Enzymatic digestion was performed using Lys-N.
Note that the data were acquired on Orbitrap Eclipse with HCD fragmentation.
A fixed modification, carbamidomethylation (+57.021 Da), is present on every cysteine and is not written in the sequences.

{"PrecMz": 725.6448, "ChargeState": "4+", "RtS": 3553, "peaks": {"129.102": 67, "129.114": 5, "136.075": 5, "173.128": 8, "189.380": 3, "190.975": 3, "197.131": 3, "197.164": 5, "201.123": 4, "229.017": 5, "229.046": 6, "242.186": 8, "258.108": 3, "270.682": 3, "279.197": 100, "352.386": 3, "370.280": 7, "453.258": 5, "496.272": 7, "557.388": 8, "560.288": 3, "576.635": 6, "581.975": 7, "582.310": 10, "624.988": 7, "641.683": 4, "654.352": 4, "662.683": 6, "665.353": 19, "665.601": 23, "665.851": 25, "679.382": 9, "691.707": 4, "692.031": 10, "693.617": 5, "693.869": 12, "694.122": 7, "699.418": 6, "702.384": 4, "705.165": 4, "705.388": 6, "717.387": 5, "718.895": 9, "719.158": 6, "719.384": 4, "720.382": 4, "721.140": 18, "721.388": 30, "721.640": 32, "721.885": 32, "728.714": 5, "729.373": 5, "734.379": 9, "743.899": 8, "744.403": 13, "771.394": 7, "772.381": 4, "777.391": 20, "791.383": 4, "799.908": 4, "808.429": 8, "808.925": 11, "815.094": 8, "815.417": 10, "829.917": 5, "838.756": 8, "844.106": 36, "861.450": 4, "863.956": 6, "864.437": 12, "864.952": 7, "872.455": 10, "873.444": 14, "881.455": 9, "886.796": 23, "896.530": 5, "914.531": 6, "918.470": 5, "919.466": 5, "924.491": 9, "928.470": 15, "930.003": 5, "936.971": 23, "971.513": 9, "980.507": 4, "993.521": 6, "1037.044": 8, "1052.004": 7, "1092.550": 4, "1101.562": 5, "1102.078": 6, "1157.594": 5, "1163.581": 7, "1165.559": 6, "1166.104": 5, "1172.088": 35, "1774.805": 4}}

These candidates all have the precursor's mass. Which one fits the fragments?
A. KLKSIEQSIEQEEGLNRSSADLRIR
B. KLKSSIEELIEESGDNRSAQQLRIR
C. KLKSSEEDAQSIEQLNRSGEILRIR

The answer is A. How many b and y ions match? 24 for A, 13 for B and 9 for C.

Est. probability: 0.99
Peaks accounted for:
| m/z | ion |
|---|---|
| 129.114 | R immonium |
| 173.128 | internal SI-28 |
| 201.123 | internal SI |
| 242.186 | b2 |
| 258.108 | internal EQ |
| 270.682 | y4-17^2 |
| 279.197 | y4^2 |
| 370.280 | b3 |
| 453.258 | y12^3 |
| 496.272 | y13^3 |
| 557.388 | y4 |
| 581.975 | y15^3 |
| 582.310 | y15^3 isotope |
| 624.988 | y16^3 |
| 662.683 | y17^3 |
| 665.353 | y23^4 |
| 665.601 | y23^4 isotope |
| 665.851 | y23^4 2nd isotope |
| 679.382 | y12^2 |
| 693.617 | y24^4 |
| 693.869 | y24^4 isotope |
| 694.122 | y24^4 2nd isotope |
| 721.140 | parent-18^4 |
| 721.388 | parent-17^4 |
| 721.640 | parent-17^4 isotope |
| 721.885 | parent-17^4 2nd isotope |
| 734.379 | y19^3 |
| 743.899 | y13^2 |
| 744.403 | y13^2 isotope |
| 777.391 | y20^3 |
| 799.908 | y14-17^2 |
| 808.429 | y14^2 |
| 808.925 | y14^2 isotope |
| 815.094 | y21^3 |
| 844.106 | y22^3 |
| 872.455 | y15^2 |
| 886.796 | y23^3 |
| 896.530 | b8-18 |
| 914.531 | b8 |
| 924.491 | y24^3 |
| 928.470 | y16-17^2 |
| 936.971 | y16^2 |
| 993.521 | y17^2 |
| 1037.044 | y18^2 |
| 1092.550 | y19-17^2 |
| 1163.581 | b21-17^2 |
| 1172.088 | b21^2 |